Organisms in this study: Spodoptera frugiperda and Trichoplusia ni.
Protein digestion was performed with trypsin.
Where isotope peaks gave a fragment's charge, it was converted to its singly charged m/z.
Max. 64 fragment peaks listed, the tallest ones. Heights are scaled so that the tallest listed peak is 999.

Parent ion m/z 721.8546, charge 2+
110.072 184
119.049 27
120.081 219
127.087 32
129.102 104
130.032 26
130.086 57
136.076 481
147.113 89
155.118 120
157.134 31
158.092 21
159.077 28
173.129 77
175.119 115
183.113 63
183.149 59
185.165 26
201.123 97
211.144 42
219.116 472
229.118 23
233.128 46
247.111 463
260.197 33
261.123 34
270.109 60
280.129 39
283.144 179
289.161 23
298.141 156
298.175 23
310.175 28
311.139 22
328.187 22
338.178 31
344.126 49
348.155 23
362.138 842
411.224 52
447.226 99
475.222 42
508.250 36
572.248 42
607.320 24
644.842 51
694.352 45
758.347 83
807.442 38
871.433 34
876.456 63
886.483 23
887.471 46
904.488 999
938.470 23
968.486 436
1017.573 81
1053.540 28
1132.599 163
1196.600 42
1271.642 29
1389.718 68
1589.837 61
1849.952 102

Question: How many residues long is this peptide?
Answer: It has 12 residues.

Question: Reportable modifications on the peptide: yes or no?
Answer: Yes. On the peptide: oxidation on M1 and oxidation on M10.

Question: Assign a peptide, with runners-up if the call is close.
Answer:
* M(+15.99)VDIPLSVSM(+15.99)YR | near certain, 99%

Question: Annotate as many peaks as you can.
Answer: 136.08 Imm-Y | 158.09 y1-NH3+ | 173.13 int LS-CO | 175.12 y1+ | 183.11 b2-CH4SO+ | 183.15 int IP-CO | 201.12 int LS | 211.14 int IP | 219.12 a2+ | 229.12 int DI | 247.11 b2+ | 298.14 b3-CH4SO+ | 298.18 int PLS | 328.19 int VDI | 338.18 y2+ | 344.13 b3-H2O+ | 362.14 b3+ | 411.22 b4-CH4SO+ | 447.23 a4+ | 475.22 b4+ | 508.25 y4-CH4SO+ | 572.25 y4+ | 607.32 y5-CH4SO+ | 694.35 y6-CH4SO+ | 758.35 y6+ | 871.43 y7+ | 904.49 y8-CH4SO+ | 968.49 y8+ | 1017.57 y9-CH4SO+ | 1132.60 y10-CH4SO+ | 1196.60 y10+

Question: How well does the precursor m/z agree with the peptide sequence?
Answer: The expected m/z is 721.8545, making the error +0.1 ppm.

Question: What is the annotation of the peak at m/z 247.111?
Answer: m/z 247.111 represents b2+, namely the first 2 residues (MV), charge 1+.

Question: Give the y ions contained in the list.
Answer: y1, y2, y4, y6, y7, y8 and y10.